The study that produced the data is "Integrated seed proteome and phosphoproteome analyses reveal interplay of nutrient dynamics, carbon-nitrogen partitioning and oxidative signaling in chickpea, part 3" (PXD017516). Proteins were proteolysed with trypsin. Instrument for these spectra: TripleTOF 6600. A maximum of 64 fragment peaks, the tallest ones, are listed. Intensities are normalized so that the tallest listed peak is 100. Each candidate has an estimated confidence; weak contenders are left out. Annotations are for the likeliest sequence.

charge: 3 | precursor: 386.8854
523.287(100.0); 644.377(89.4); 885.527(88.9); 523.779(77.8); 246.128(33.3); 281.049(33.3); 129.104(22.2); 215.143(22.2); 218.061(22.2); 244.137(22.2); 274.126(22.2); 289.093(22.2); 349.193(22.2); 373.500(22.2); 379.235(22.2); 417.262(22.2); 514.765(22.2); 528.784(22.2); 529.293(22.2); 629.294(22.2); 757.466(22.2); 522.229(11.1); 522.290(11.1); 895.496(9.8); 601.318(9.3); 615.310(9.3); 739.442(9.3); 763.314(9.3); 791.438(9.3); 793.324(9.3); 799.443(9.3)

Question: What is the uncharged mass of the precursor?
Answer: The neutral mass is 1157.634 Da, from (m/z − 1.00728) × 3.

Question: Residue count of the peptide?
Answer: Peptide length = 10 residues.

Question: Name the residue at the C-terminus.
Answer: Arginine, written R.

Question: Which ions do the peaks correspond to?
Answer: 417.26 = y3 +NKR, 644.38 = y5 +NI, 757.47 = y6 +L, 379.24 = y6++, 885.53 = y8 +GA, 523.29 = y9++ +C(+57.02), 349.19 = y9+++, 274.13 = b2 +LC(+57.02), 514.77 = y9-NH3++, 246.13 = a2, 218.06 = internal-C(+57.02)G

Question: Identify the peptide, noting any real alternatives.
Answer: LC(+57.02)GALNINKR
Probability correct: 99%